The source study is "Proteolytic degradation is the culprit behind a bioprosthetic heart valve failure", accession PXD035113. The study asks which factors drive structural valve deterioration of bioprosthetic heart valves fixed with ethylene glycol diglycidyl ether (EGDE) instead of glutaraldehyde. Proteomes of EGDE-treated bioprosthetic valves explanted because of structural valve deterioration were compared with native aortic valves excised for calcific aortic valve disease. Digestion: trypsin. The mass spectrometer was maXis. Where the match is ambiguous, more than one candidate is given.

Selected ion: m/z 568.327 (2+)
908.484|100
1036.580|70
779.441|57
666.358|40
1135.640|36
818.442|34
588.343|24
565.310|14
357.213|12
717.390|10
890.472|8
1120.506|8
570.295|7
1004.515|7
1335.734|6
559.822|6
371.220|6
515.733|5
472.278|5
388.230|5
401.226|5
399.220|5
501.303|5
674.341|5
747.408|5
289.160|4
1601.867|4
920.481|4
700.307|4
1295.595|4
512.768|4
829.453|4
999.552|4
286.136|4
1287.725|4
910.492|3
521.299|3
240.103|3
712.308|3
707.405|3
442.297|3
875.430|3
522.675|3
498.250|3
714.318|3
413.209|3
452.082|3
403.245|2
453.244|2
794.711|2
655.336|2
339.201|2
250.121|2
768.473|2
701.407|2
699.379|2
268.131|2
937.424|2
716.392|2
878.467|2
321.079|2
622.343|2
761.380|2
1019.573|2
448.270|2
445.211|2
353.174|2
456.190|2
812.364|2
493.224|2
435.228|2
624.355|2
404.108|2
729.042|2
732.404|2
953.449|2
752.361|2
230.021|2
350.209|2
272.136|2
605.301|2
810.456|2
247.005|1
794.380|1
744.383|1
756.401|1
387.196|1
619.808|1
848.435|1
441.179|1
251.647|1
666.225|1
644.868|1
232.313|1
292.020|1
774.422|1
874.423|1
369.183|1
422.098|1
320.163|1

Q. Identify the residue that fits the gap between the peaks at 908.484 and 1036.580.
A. The match is lysine (K): gap 128.096, residue mass 128.095.

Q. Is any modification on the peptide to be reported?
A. No modification to report.

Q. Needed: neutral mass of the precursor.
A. 1134.639 Da, i.e. (m/z − 1.00728) × 2.

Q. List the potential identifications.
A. VKEITYINR (confidence 99%)

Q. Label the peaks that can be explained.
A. 272.136 [y2-NH3], 289.160 [y2], 339.201 [b3-H2O], 357.213 [b3], 472.278 [internal KEIT], 565.310 [y4], 666.358 [y5], 716.392 [b6-H2O], 779.441 [y6], 890.472 [y7-H2O], 908.484 [y7], 1036.580 [y8], 1135.640 [precursor]

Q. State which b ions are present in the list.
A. b3.

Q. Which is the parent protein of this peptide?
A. Secreted frizzled-related protein 2 (SFRP2, Q96HF1), residues 200 to 208.